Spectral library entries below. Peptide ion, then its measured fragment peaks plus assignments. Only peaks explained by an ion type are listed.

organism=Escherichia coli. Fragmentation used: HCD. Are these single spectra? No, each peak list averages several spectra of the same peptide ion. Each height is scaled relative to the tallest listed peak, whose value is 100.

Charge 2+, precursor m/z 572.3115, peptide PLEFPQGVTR
120.079 = 2 [imm F], 175.117 = 8 [y(1)], 183.147 = 66 [a(2)], 211.141 = 41 [b(2)],
215.137 = 2 [LE-CO internal], 226.117 = 2 [PQ internal], 243.131 = 6 [LE internal], 276.164 = 2 [y(2)],
277.115 = 2 [EF internal], 312.189 = 3 [a(3)], 329.184 = 8 [y(6)++], 340.183 = 46 [b(3)],
382.206 = 2 [PQGV internal], 390.198 = 2 [LEF internal], 402.718 = 2 [y(7)++], 432.251 = 5 [y(4)],
459.255 = 7 [a(4)], 487.249 = 11 [b(4)], 560.308 = 5 [y(5)], 639.351 = 2 [y(6)-H2O],
640.336 = 5 [y(6)-NH3], 657.360 = 100 [y(6)], 787.406 = 3 [y(7)-NH3], 804.427 = 50 [y(7)],
915.460 = 7 [y(8)-H2O], 933.468 = 76 [y(8)], 1046.549 = 29 [y(9)]
Match confidence: confident, 99%

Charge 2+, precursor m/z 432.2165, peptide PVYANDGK
129.100 = 15 [y(1)-H2O], 130.085 = 5 [y(1)-NH3], 136.074 = 13 [imm Y], 147.111 = 11 [y(1)],
169.131 = 100 [a(2)], 186.122 = 6 [y(2)-H2O], 197.126 = 28 [b(2)], 204.132 = 33 [y(2)],
207.110 = 6 [YA-CO internal], 230.074 = 4 [ND internal], 235.105 = 7 [YA internal], 301.112 = 3 [AND internal],
319.158 = 19 [y(3)], 349.148 = 4 [YAN internal], 360.189 = 6 [b(3)], 415.192 = 4 [y(4)-H2O],
416.173 = 8 [y(4)-NH3], 464.173 = 11 [YAND internal], 504.236 = 27 [y(5)], 649.288 = 4 [y(6)-H2O],
667.297 = 77 [y(6)], 766.364 = 30 [y(7)]
Match confidence: confident, 99%

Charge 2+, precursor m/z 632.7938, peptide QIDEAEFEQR
88.039 = 17 [imm D], 101.071 = 39 [a(1)], 102.055 = 51 [imm E], 120.081 = 46 [imm F],
158.092 = 25 [y(1)-NH3], 175.119 = 82 [y(1)], 214.155 = 100 [a(2)], 217.082 = 19 [DE-CO internal],
224.139 = 28 [b(2)-H2O], 225.122 = 29 [b(2)-NH3], 245.077 = 79 [DE internal], 286.149 = 28 [y(2)-NH3],
303.177 = 88 [y(2)], 316.114 = 22 [DEA internal], 339.166 = 25 [b(3)-H2O], 340.150 = 29 [b(3)-NH3],
432.220 = 20 [y(3)], 579.288 = 61 [y(4)], 623.788 = 29 [precursor-H2O++], 708.330 = 41 [y(5)],
779.367 = 62 [y(6)], 908.409 = 31 [y(7)], 1023.437 = 70 [y(8)]
Match confidence: confident, 99%